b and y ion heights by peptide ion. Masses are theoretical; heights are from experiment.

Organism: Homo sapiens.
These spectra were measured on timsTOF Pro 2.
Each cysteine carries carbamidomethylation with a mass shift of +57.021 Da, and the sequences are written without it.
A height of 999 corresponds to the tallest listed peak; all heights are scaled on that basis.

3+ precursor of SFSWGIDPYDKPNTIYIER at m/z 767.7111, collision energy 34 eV
235.108: 112 b(2)
304.162: 190 y(2)
322.140: 112 b(3)
503.272: 163 y(8)^2
508.219: 138 b(4)
565.241: 195 b(5)
567.319: 104 y(9)^2
580.309: 193 y(4)
624.833: 190 y(10)^2
678.325: 80 b(6)
693.393: 125 y(5)
706.364: 118 y(11)^2
754.891: 999 y(12)^2
793.352: 110 b(7)
794.441: 180 y(6)
812.404: 373 y(13)^2
868.946: 176 y(14)^2
897.457: 516 y(15)^2
908.484: 155 y(7)
990.497: 231 y(16)^2
1005.536: 154 y(8)
1034.013: 320 y(17)^2
1133.631: 83 y(9)
1248.658: 167 y(10)

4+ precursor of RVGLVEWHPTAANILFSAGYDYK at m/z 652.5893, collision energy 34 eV
310.176: 239 y(2)
425.203: 263 y(3)
426.282: 187 b(4)
489.269: 243 b(8)^2
525.351: 334 b(5)
588.266: 179 y(4)
588.320: 474 b(10)^2
623.838: 720 b(11)^2
645.288: 422 y(5)
654.393: 330 b(6)
659.357: 362 b(12)^2
716.325: 796 y(6)
716.378: 999 b(13)^2
716.859: 490 y(13)^2
772.920: 247 b(14)^2
803.357: 637 y(7)
829.462: 227 b(15)^2
840.473: 330 b(7)
950.425: 478 y(8)
977.532: 700 b(8)

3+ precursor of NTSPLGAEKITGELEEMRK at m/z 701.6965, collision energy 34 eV
216.098: 703 b(2)
303.130: 336 b(3)
546.771: 232 y(9)^2
563.297: 400 y(4)
692.340: 352 y(5)
795.911: 999 y(14)^2
805.424: 400 y(6)
900.938: 639 b(17)^2
900.980: 767 y(16)^2
934.466: 280 y(7)
944.496: 384 y(17)^2
991.488: 256 y(8)
1011.547: 192 b(10)
1092.535: 72 y(9)
1205.620: 440 y(10)

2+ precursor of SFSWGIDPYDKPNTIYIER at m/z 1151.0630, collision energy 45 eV
565.241: 899 b(5)
580.309: 799 y(4)
693.393: 916 y(5)
793.352: 799 b(7)
1005.536: 583 y(8)
1133.631: 999 y(9)

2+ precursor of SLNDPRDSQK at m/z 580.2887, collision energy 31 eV
430.193: 334 b(4)
477.230: 147 y(4)
683.347: 153 b(6)
730.384: 999 y(6)
798.374: 109 b(7)
845.411: 484 y(7)
885.406: 143 b(8)
959.454: 164 y(8)
1013.465: 109 b(9)

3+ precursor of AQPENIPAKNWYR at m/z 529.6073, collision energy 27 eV
467.748: 298 y(7)^2
524.262: 165 y(3)
581.312: 183 y(9)^2
638.305: 93 y(4)
645.833: 305 y(10)^2
694.359: 999 y(11)^2
750.378: 180 b(7)
766.399: 198 y(5)
837.437: 40 y(6)
934.489: 571 y(7)
1047.573: 266 y(8)
1161.616: 255 y(9)
1290.659: 97 y(10)

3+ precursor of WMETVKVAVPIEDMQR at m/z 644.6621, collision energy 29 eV
318.127: 524 b(2)
434.218: 941 y(3)
444.716: 951 y(7)^2
571.307: 931 b(10)^2
627.849: 999 b(11)^2
647.286: 242 b(5)
678.288: 572 y(5)
791.372: 524 y(6)
807.930: 514 y(14)^2
873.450: 562 y(15)^2
874.449: 718 b(7)
888.424: 504 y(7)
945.486: 446 b(8)
987.493: 524 y(8)
1044.555: 514 b(9)
1058.530: 592 y(9)

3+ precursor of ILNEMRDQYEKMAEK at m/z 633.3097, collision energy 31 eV
227.175: 102 b(2)
276.155: 147 y(2)
341.218: 107 b(3)
347.193: 188 y(3)
470.261: 57 b(4)
478.233: 131 y(4)
513.750: 115 y(8)^2
571.263: 113 y(9)^2
606.328: 104 y(5)
649.314: 87 y(10)^2
714.834: 332 y(11)^2
735.371: 133 y(6)
757.403: 29 b(6)
776.368: 99 b(12)^2
779.355: 117 y(12)^2
836.377: 999 y(13)^2
872.429: 120 b(7)
876.408: 57 b(14)^2
892.919: 842 y(14)^2
898.434: 117 y(7)
1000.488: 107 b(8)
1141.519: 62 y(9)
1163.551: 44 b(9)
1297.620: 32 y(10)

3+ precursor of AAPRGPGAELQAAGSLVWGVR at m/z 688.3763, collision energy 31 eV
331.209: 492 y(3)
404.209: 553 b(9)^2
460.751: 446 b(10)^2
517.288: 441 y(4)
524.780: 796 b(11)^2
560.299: 345 b(12)^2
595.817: 370 b(13)^2
607.331: 330 b(7)
616.357: 370 y(5)
667.844: 487 b(15)^2
678.368: 264 b(8)
729.441: 370 y(6)
807.411: 406 b(9)
816.473: 203 y(7)
866.960: 233 b(18)^2
873.494: 999 y(8)
920.495: 249 b(10)
944.531: 396 y(9)
945.005: 472 b(20)^2
961.024: 330 y(19)^2
1015.568: 431 y(10)
1048.553: 228 b(11)
1119.591: 66 b(12)
1247.649: 188 b(14)

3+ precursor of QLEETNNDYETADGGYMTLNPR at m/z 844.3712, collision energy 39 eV
272.172: 269 y(2)
371.193: 109 b(3)
386.215: 285 y(3)
499.299: 207 y(4)
500.235: 300 b(4)
597.782: 399 y(11)^2
600.346: 792 y(5)
601.283: 310 b(5)
715.326: 285 b(6)
731.387: 999 y(6)
894.450: 119 y(7)
944.396: 430 b(8)
951.472: 109 y(8)
1008.493: 647 y(9)
1016.439: 166 y(18)^2
1107.459: 466 b(9)
1123.520: 191 y(10)
1194.557: 223 y(11)
1236.501: 280 b(10)
1295.605: 259 y(12)

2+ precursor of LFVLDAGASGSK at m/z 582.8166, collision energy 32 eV
261.160: 348 b(2)
291.166: 153 y(3)
360.228: 374 b(3)
378.198: 464 y(4)
449.235: 168 y(5)
506.257: 838 y(6)
577.294: 367 y(7)
659.376: 183 b(6)
692.321: 999 y(8)
805.405: 587 y(9)
904.473: 591 y(10)
1051.542: 109 y(11)

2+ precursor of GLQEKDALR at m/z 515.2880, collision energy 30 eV
359.240: 918 y(3)
474.267: 720 y(4)
602.362: 999 y(5)
731.405: 627 y(6)
742.373: 569 b(7)
855.457: 441 b(8)
859.463: 697 y(7)